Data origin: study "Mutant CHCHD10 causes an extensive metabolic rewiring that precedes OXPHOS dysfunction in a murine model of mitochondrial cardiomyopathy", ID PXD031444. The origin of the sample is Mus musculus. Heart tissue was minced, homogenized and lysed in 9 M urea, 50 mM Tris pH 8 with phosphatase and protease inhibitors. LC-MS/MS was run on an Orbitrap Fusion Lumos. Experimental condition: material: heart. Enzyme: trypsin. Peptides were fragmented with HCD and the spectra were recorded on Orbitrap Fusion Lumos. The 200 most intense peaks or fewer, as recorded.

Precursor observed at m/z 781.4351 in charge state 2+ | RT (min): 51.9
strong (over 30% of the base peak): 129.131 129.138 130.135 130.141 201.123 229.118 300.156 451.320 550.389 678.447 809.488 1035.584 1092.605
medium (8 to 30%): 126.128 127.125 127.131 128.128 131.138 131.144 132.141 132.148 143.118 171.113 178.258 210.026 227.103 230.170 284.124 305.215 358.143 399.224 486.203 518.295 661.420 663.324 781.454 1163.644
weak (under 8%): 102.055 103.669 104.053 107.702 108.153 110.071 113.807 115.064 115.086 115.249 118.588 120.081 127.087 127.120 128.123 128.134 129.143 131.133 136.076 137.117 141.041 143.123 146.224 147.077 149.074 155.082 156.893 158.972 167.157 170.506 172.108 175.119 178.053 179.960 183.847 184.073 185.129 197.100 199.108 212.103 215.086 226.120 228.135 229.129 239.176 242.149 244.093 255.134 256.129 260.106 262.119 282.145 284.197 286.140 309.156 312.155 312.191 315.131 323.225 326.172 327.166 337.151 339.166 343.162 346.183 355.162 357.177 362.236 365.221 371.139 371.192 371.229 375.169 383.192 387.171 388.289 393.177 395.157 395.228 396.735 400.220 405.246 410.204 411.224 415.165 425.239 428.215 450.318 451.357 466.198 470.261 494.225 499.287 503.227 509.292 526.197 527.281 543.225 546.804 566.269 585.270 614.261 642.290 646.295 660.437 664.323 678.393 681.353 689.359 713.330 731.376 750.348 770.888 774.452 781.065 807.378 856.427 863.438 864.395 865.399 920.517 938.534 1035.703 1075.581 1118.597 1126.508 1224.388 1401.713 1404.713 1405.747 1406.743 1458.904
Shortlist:
- DLAVAGPEMQVK[TMTpro] (very high)
Modified residues: a TMTpro tag on K12 | Intensity explained: 79% | Bonds covered: 10 of 11 | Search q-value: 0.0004 | Precursor neutral mass: 1560.856 Da | Stretches of unproven order: D1-L2
Fragment ions: 102.055 immonium E, 104.053 immonium M, 126.128 reporter, 127.087 internal GP-CO, 127.120 reporter, 127.125 reporter, 127.131 reporter, 128.123 reporter, 128.128 reporter, 128.134 reporter, 129.131 reporter, 129.138 reporter, 129.143 reporter, 130.135 reporter, 130.141 reporter, 131.133 reporter, 131.138 reporter, 131.144 reporter, 132.141 reporter, 132.148 reporter, 143.118 internal AV-CO, 155.082 internal GP, 171.113 internal AV, 185.129 internal LA, 199.108 internal PE-CO, 201.123 a2+, 226.120 internal AGP, 227.103 internal PE, 228.135 internal QV, 229.118 b2+, 242.149 internal AVA, 260.106 internal MQ, 282.145 b3-H2O+, 284.124 internal GPE, 284.197 internal LAV, 300.156 b3+, 305.215 cleaved tag, 355.162 internal AGPE, 358.143 internal PEM, 371.229 a4+, 399.224 b4+, 415.165 internal GPEM, 451.320 y1+, 470.261 b5+, 486.203 internal PEMQ, 499.287 a6+, 509.292 y6-H2O++, 518.295 y6++, 527.281 b6+, 546.804 y7++, 550.389 y2+, 585.270 internal PEMQV, 660.437 y3-H2O+, 661.420 y3-NH3+, 678.447 y3+, 809.488 y4+, 920.517 y5-H2O+, 938.534 y5+, 1035.584 y6+, 1075.581 y7-NH3+, 1092.605 y7+, 1163.644 y8+